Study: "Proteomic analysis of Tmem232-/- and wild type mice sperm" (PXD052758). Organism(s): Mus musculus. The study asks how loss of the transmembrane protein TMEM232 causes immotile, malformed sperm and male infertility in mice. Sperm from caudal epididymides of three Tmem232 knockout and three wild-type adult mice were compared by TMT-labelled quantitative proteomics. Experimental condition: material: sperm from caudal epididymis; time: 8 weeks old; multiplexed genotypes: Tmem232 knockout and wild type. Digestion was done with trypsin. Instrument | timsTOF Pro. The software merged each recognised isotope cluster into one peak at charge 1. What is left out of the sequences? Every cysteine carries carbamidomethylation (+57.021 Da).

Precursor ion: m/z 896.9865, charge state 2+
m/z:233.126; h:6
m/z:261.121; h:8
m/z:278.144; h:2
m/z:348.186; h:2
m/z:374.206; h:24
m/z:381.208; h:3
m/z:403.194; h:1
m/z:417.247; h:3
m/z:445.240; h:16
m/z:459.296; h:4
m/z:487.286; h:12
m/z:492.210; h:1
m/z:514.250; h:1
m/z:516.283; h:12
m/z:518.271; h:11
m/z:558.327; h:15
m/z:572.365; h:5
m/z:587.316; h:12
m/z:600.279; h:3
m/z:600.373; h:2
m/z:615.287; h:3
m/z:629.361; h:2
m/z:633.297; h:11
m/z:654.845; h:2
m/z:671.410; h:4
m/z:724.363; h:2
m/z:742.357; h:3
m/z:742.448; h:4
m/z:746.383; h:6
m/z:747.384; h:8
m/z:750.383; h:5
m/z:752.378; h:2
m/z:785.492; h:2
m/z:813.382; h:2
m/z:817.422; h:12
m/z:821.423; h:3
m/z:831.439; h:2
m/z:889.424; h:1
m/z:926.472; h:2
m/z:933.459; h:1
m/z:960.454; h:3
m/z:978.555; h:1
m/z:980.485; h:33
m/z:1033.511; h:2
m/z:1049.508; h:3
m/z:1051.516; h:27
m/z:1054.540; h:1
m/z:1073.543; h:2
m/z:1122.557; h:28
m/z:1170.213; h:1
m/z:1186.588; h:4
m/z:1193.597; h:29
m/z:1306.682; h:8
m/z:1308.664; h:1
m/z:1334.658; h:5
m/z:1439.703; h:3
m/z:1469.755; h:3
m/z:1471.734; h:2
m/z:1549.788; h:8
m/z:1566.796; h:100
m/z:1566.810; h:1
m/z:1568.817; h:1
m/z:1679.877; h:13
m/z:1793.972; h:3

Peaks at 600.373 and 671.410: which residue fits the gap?
The distance between the peaks is 71.037, which fits the residue mass of alanine (A), 71.037.

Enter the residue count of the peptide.
16 residues long.

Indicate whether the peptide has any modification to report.
Modifications to report: none.

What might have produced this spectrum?
ILPYLAAAYALDHFSK (prob. 99%)

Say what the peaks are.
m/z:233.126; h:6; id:int. PY-CO
m/z:261.121; h:8; id:int. PY
m/z:278.144; h:2; id:n/a
m/z:348.186; h:2; id:n/a
m/z:374.206; h:24; id:int. LPY
m/z:381.208; h:3; id:y3
m/z:403.194; h:1; id:n/a
m/z:417.247; h:3; id:n/a
m/z:445.240; h:16; id:n/a
m/z:459.296; h:4; id:a4
m/z:487.286; h:12; id:b4
m/z:492.210; h:1; id:n/a
m/z:514.250; h:1; id:n/a
m/z:516.283; h:12; id:int. PYLAA
m/z:518.271; h:11; id:y4
m/z:558.327; h:15; id:n/a
m/z:572.365; h:5; id:n/a
m/z:587.316; h:12; id:int. PYLAAA
m/z:600.279; h:3; id:n/a
m/z:600.373; h:2; id:b5
m/z:615.287; h:3; id:y5-H2O
m/z:629.361; h:2; id:n/a
m/z:633.297; h:11; id:y5
m/z:654.845; h:2; id:n/a
m/z:671.410; h:4; id:b6
m/z:724.363; h:2; id:n/a
m/z:742.357; h:3; id:n/a
m/z:742.448; h:4; id:b7
m/z:746.383; h:6; id:y6
m/z:747.384; h:8; id:n/a
m/z:750.383; h:5; id:n/a
m/z:752.378; h:2; id:n/a
m/z:785.492; h:2; id:n/a
m/z:813.382; h:2; id:n/a
m/z:817.422; h:12; id:y7
m/z:821.423; h:3; id:n/a
m/z:831.439; h:2; id:y15-H2O²⁺
m/z:889.424; h:1; id:n/a
m/z:926.472; h:2; id:n/a
m/z:933.459; h:1; id:n/a
m/z:960.454; h:3; id:n/a
m/z:978.555; h:1; id:n/a
m/z:980.485; h:33; id:y8
m/z:1033.511; h:2; id:y9-H2O
m/z:1049.508; h:3; id:n/a
m/z:1051.516; h:27; id:y9
m/z:1054.540; h:1; id:n/a
m/z:1073.543; h:2; id:n/a
m/z:1122.557; h:28; id:y10
m/z:1170.213; h:1; id:n/a
m/z:1186.588; h:4; id:n/a
m/z:1193.597; h:29; id:y11
m/z:1306.682; h:8; id:y12
m/z:1308.664; h:1; id:n/a
m/z:1334.658; h:5; id:n/a
m/z:1439.703; h:3; id:n/a
m/z:1469.755; h:3; id:y13
m/z:1471.734; h:2; id:n/a
m/z:1549.788; h:8; id:y14-NH3
m/z:1566.796; h:100; id:y14
m/z:1566.810; h:1; id:n/a
m/z:1568.817; h:1; id:n/a
m/z:1679.877; h:13; id:y15
m/z:1793.972; h:3; id:n/a

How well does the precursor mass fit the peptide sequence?
Using the theoretical m/z of 896.9853, one obtains an error of +1.4 ppm.

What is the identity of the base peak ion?
The identity of the m/z 1566.796 peak is y14: the last 14 residues (PYLAAAYALDHFSK), charge 1+.